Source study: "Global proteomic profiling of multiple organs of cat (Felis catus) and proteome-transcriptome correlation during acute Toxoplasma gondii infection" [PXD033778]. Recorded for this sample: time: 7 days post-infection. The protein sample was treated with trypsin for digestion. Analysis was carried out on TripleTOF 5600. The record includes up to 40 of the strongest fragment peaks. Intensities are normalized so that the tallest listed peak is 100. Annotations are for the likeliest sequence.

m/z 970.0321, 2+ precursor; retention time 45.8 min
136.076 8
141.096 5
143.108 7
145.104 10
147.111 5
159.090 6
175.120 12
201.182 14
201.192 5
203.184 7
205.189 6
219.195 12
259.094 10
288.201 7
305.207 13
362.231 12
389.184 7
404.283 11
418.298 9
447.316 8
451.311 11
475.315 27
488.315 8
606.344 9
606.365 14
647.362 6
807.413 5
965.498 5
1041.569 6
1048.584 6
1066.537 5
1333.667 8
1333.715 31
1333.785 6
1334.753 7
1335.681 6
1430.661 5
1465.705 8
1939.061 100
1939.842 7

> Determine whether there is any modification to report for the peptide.
Yes, it bears an iTRAQ 8-plex tag on the N-terminus.

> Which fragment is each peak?
175.120,y1 +R
488.315,y4 +LIS
965.498,y8
1066.537,y9 +T
1333.715,y12 +PGL
362.231,b1 +[iTRAQ8plex]-G
475.315,b2 +L
606.365,b3 +M
447.316,a2
1939.061,precursor

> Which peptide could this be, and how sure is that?
[iTRAQ8plex]-GLMPGLTFSNELISR
Chance of being right: 99%

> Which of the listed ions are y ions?
y1, y4, y8, y9 and y12.

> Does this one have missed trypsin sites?
No missed cleavages.

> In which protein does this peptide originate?
Ribonucleoside-diphosphate reductase subunit M2 (RRM2, A0ABI7XBD3), residues 254 to 268; number of other genes with the same peptide: 1.